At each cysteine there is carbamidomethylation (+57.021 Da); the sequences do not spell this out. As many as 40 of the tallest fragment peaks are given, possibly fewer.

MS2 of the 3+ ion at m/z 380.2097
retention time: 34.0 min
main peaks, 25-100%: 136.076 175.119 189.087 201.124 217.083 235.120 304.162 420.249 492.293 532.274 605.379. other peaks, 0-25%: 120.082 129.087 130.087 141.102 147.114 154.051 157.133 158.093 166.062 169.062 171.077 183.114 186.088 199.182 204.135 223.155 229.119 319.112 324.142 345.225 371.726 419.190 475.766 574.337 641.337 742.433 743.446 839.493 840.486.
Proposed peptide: GGGQPHIFAVR
Confidence: confident
Monoisotopic mass: 1137.6043 Da | Mass error: +2.6 ppm | Matched intensity: 30% | Backbone bonds with an ion: 6 of 10 | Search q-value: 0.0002 | Protein: Cyclic beta 1-2 glucan synthetase (BruAb1_0108, Q57FR0) | Taxon: Brucella abortus | Observed mass: 1137.607 Da | Stretches of unproven order: G1-Q4, A9-V10
Ion assignments:
120.08,imm. F
129.09,y2-NH3²⁺
158.09,y1-NH3
175.12,y1
345.23,y3
371.73,y6²⁺
420.25,y7²⁺
475.77,y8-NH3²⁺
492.29,y4
605.38,y5
742.43,y6
839.49,y7

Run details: Sample from Brucella abortus. Conditions of this sample: strain: 104-M; material: cells. Proteins were digested with trypsin. Instrument: Q Exactive.